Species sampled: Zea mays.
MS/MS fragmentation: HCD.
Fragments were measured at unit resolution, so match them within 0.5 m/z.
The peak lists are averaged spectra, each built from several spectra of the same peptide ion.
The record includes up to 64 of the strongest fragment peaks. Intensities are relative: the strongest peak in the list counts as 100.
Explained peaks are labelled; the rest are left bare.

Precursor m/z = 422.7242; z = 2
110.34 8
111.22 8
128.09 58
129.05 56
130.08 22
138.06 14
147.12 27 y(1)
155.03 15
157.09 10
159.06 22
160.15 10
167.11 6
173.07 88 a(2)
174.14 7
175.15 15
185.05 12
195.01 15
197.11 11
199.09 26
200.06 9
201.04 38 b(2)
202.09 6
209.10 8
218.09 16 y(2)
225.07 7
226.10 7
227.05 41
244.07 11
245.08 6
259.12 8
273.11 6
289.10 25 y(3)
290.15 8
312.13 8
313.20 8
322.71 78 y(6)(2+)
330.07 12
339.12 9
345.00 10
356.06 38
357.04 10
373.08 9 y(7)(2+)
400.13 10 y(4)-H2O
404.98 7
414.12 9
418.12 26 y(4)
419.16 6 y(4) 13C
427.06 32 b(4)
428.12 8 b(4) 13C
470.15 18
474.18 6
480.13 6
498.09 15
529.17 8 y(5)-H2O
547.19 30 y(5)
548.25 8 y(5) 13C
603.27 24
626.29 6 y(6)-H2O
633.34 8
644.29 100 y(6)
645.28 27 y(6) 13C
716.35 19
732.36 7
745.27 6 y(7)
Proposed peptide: VTPEEAAK
Probability correct: 99%
Modifications: none | Elemental formula: C36H61N9O14